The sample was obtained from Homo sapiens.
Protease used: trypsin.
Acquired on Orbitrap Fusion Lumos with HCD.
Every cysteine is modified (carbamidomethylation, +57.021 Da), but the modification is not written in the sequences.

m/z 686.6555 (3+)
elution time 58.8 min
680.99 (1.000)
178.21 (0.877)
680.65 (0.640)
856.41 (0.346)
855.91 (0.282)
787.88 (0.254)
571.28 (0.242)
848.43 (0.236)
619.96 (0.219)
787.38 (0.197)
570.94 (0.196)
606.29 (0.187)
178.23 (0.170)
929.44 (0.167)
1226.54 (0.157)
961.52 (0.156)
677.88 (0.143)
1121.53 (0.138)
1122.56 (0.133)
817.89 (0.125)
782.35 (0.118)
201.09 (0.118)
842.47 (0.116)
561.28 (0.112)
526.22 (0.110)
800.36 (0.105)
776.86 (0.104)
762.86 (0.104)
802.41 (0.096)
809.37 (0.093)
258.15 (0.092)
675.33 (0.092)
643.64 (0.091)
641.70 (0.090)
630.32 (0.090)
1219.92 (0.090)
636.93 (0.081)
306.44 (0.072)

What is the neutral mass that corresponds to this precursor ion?
Computed: 2056.945 Da. Method: (m/z − 1.00728) × 3.

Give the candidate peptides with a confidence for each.
EAFHDISHCLK(+114.04)AQMEK, 0.99

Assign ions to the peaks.
680.99 = parent-NH3³⁺, 680.65 = parent-H2O³⁺, 856.41 = y13²⁺ M+1, 855.91 = y13²⁺, 787.88 = y12²⁺ M+1, 571.28 = y13³⁺ M+1, 848.43 = y6, 619.96 = y14³⁺, 787.38 = y12²⁺, 570.94 = y13³⁺, 606.29 = y5, 929.44 = y14²⁺, 961.52 = y7, 1121.53 = y8, 782.35 = b7-H2O, 201.09 = b2, 561.28 = y8²⁺, 800.36 = b7, 258.15 = y2-H2O, 643.64 = y15³⁺